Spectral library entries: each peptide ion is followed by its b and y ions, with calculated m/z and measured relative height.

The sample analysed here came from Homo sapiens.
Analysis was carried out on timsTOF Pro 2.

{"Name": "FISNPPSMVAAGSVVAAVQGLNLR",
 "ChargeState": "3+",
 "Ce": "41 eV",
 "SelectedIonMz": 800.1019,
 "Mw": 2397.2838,
 "mz": [261.160,288.203,348.192,400.243,402.246,462.235,515.330,559.287,572.352,700.410,799.478,870.516,874.413,941.553,973.481,1040.621,1044.518,1069.573,1259.609,1283.743,1354.780,1358.677,1425.817,1457.746],
 "i": [8,19,16,40,86,24,46,34,46,100,44,70,55,23,19,72,35,16,8,25,18,29,37,17],
 "annotation": ["b2","y2","b3","y7²⁺","y3","b4","y4","b5","y5","y6","y7","y8","b8","y9","b9","y10","b10","y22²⁺","b13","y13","y14","b14","y15","b15"]}

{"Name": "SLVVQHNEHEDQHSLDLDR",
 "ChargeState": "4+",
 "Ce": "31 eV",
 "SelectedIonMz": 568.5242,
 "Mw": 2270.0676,
 "mz": [175.119,300.192,403.230,428.220,518.257,549.762,587.286,614.284,631.341,682.813,718.373,747.334,804.356,855.432,872.885,983.490,1098.517,1227.560],
 "i": [100,30,37,84,65,50,67,12,12,27,98,29,54,30,59,13,50,13],
 "annotation": ["y1","b3","y3","y7²⁺","y4","y9²⁺","b10²⁺","y10²⁺","y5","y11²⁺","y6","y12²⁺","y13²⁺","y7","y14²⁺","y8","y9","y10"]}

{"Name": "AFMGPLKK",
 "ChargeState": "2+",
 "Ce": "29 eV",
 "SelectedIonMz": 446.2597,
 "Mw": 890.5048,
 "mz": [219.113,275.208,350.153,388.292,407.175,485.345,542.366,673.407,745.407,820.475],
 "i": [23,12,5,18,3,45,100,94,2,23],
 "annotation": ["b2","y2","b3","y3","b4","y4","y5","y6","b7","y7"]}

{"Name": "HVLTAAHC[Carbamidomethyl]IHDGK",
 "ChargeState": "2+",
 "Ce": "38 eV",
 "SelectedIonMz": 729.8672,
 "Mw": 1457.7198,
 "mz": [237.135,319.161,350.219,456.220,522.303,569.304,593.341,729.335,730.399,866.394,890.430,937.431,1003.514,1008.468,1109.516,1140.573,1222.600,1312.621,1321.668],
 "i": [48,95,100,34,99,13,79,55,96,31,82,36,17,13,30,52,60,14,34],
 "annotation": ["b2","y3","b3","y4","b5","y5","b6","y6","b7","y7","b8","y8","b9","y9","y10","b10","y11","b12","y12"]}

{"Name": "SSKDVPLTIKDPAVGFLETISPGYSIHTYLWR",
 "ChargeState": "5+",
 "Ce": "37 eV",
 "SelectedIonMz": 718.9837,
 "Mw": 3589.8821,
 "mz": [517.262,538.288,619.819,676.875,696.857,727.398,738.393,740.373,911.960,941.530,1075.568,1184.652,1295.653,1392.706],
 "i": [100,27,70,22,9,22,50,20,18,32,52,23,8,19],
 "annotation": ["b5","y8²⁺","y9²⁺","b13²⁺","y11²⁺","b7","y5","y12²⁺","y15²⁺","b9","y8","b11","y10","y11"]}